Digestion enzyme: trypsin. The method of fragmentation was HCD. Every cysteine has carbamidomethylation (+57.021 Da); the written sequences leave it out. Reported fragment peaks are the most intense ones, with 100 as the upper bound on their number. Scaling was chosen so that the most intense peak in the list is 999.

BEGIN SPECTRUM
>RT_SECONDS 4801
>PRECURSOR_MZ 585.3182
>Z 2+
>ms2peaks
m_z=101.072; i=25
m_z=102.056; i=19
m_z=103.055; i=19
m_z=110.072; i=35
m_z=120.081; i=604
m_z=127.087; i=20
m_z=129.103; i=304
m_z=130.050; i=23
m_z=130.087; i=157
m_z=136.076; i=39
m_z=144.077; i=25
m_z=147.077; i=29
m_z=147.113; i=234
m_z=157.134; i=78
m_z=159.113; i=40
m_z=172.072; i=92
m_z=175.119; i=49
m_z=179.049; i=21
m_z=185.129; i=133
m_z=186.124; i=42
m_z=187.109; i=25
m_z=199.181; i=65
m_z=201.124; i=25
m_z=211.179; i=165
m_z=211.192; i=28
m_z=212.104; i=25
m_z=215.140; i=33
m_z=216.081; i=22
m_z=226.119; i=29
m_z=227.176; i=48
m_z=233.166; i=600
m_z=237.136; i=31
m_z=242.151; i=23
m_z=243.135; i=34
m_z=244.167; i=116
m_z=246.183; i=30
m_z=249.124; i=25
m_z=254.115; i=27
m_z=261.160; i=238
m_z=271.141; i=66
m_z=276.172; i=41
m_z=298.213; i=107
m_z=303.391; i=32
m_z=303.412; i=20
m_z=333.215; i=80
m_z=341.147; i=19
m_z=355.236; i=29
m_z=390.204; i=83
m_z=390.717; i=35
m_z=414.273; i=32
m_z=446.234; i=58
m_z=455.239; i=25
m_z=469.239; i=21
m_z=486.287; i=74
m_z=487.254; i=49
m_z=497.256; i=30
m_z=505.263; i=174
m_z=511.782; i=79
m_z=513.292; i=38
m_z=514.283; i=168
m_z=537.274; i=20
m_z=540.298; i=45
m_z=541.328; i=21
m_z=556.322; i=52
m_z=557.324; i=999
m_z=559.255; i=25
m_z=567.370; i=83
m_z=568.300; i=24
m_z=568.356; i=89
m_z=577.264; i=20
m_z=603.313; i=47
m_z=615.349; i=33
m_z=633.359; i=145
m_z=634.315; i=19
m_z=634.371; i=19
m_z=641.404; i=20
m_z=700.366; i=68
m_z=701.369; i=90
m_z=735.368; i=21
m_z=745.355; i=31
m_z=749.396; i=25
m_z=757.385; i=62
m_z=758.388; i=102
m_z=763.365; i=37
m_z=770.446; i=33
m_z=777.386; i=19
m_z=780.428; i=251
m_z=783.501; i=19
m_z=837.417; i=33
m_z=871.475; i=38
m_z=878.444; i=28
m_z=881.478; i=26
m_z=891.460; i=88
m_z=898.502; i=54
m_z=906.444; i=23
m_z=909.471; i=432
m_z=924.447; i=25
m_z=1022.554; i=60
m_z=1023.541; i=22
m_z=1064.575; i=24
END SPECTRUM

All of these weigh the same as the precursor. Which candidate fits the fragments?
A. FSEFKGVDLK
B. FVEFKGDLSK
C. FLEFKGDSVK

The answer is C, FLEFKGDSVK.

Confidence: very high
Labelled peaks: immonium E at 102.056 | immonium F at 120.081 | y1-H2O at 129.103 | y1-NH3 at 130.087 | y1 at 147.113 | internal SV-CO at 159.113 | internal KG at 186.124 | internal SV at 187.109 | internal LE-CO at 215.140 | a2 at 233.166 | internal LE at 243.135 | y2 at 246.183 | b2 at 261.160 | internal FK at 276.172 | y3 at 333.215 | b3 at 390.204 | y7++ at 390.717 | y8-H2O++ at 446.234 | y8++ at 455.239 | y5-H2O at 487.254 | y5 at 505.263 | y9++ at 511.782 | b4 at 537.274 | y6-H2O at 615.349 | y6 at 633.359 | y7 at 780.428 | b7 at 837.417 | y8-H2O at 891.460 | b8-H2O at 906.444 | y8 at 909.471 | b8 at 924.447 | y9 at 1022.554